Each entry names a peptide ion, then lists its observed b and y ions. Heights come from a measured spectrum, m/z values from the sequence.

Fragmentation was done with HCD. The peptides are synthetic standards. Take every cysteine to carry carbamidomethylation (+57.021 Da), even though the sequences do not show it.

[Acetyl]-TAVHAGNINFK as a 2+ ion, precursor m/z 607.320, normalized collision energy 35
147.113	97	y1
215.103	15	b2
294.181	64	y2
314.171	24	b3
408.224	43	y3
450.738	70	y8^2
451.230	100	b4
500.272	13	y9^2
521.308	14	y4
522.267	33	b5
579.289	26	b6
692.373	59	y6
693.331	55	b7
763.410	83	y7
806.416	35	b8
900.469	78	y8
920.458	23	b9

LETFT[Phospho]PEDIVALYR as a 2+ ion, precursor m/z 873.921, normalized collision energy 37
175.119	20	y1
243.134	24	b2
338.182	13	y2
344.182	14	b3
451.266	9	y3
522.303	24	y4
621.372	24	y5
734.456	31	y6
849.483	30	y7
978.525	22	y8
1075.578	100	y9

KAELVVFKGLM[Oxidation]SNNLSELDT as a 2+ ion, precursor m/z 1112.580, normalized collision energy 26
200.139	5	b2
235.092	2	y2
329.182	13	b3
348.177	5	y3
442.266	20	b4
477.219	4	y4
541.334	59	b5
564.251	11	y5
640.403	62	b6
677.335	5	y6
717.395	2	b13^2
774.416	12	b14^2
787.471	38	b7
791.378	4	y7
830.958	39	b15^2
874.474	24	b16^2
905.421	4	y8
915.566	30	b8
938.995	60	b17^2
972.588	8	b9
992.453	7	y9
995.538	65	b18^2
1048.533	3	y19^2
1053.051	100	b19^2
1085.672	17	b10
1139.489	3	y10
1232.707	12	b11
1309.594	5	y12
1433.782	3	b13
1437.689	3	y13

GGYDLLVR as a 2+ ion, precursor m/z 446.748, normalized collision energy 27
115.050	5	b2
175.119	14	y1
274.187	20	y2
278.114	8	b3
387.271	42	y3
389.727	7	y6^2
393.140	11	b4
500.355	56	y4
506.225	4	b5
615.382	100	y5
778.446	14	y6

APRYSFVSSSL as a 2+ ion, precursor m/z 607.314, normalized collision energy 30
132.102	31	y1
169.097	11	b2
219.134	94	y2
288.150	7	b5^2
306.166	10	y3
325.198	5	b3
393.198	6	y4
411.219	17	b7^2
454.735	9	b8^2
575.294	9	b5
722.362	48	b6
821.430	100	b7
908.462	59	b8
995.495	52	b9
1082.526	17	b10

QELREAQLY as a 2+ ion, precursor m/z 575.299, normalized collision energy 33
182.081	100	y1
258.108	12	b2
295.165	44	y2
364.190	9	b6^2
371.193	3	b3
428.220	19	b7^2
484.762	7	b8^2
511.269	3	y8^2
527.294	4	b4
656.336	5	b5
727.373	33	b6
779.405	5	y6
855.432	75	b7
892.489	16	y7
968.516	12	b8
1021.531	4	y8

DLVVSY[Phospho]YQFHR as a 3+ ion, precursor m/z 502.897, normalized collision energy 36
175.119	87	y1
229.118	84	b2
312.178	44	y2
328.187	7	b3
459.246	62	y3
497.203	7	y6^2
540.719	73	y7^2
587.305	43	y4
590.253	20	y8^2
750.368	80	y5
993.398	26	y6
1080.430	100	y7

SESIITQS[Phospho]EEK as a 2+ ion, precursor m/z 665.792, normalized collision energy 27
147.113	8	y1
217.082	62	b2
304.114	49	b3
417.198	21	b4
457.697	8	y7^2
530.282	5	b5
557.755	6	y9^2
572.196	8	y4
801.303	85	y6
914.387	100	y7
1027.471	18	y8
1114.503	55	y9

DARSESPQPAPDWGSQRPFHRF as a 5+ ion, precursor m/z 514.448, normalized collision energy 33
166.086	11	y1
187.071	3	b2
280.127	2	b5^2
322.187	3	y2
323.643	7	b6^2
343.172	5	b3
352.187	1	y5^2
358.858	2	y8^3
372.170	23	b7^2
377.865	3	y9^3
430.204	2	b4
436.199	14	b8^2
439.892	1	y10^3
459.246	3	y3
484.725	4	b9^2
494.267	8	y7^2
510.585	56	y12^3
520.244	2	b10^2
534.264	4	y13^3
537.783	21	y8^2
559.247	25	b5
566.294	75	y9^2
646.279	100	b6
659.334	79	y10^2
703.367	10	y5
716.847	33	y11^2
743.332	1	b7
765.373	85	y12^2
800.892	14	y13^2
849.418	4	y14^2
871.390	11	b8

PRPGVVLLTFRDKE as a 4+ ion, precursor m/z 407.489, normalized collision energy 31
148.060	9	y1
204.621	5	b4^2
254.161	36	b2
276.155	5	y2
303.690	5	b6^2
347.680	3	y5^2
360.232	3	b7^2
391.182	1	y3
398.203	26	y6^2
408.235	63	b4
454.745	49	y7^2
458.598	4	y12^3
507.304	100	b5
510.631	2	y13^3
511.287	37	y8^2
547.283	9	y4
560.822	8	y9^2
606.372	26	b6
638.867	2	y11^2
694.352	19	y5
719.456	5	b7
795.400	55	y6
908.484	21	y7
1021.568	4	y8

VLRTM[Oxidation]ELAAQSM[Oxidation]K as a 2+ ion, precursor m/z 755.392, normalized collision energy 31
147.113	46	y1
294.148	71	y2
381.180	100	y3
465.758	25	b8^2
509.239	24	y4
580.276	31	y5
608.821	29	b11^2
746.387	79	b6
859.471	40	b7
930.508	66	b8
1001.545	63	b9
1129.603	70	b10
1216.635	36	b11

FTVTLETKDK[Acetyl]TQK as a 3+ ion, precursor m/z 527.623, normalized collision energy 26
147.113	2	y1
249.123	13	b2
445.751	5	y7^2
510.272	4	y8^2
546.325	2	y4
566.814	12	y9^2
617.338	41	y10^2
661.352	8	y5
666.872	100	y11^2
717.396	44	y12^2
789.446	1	y6
890.494	3	y7
1019.537	2	y8
1132.621	1	y9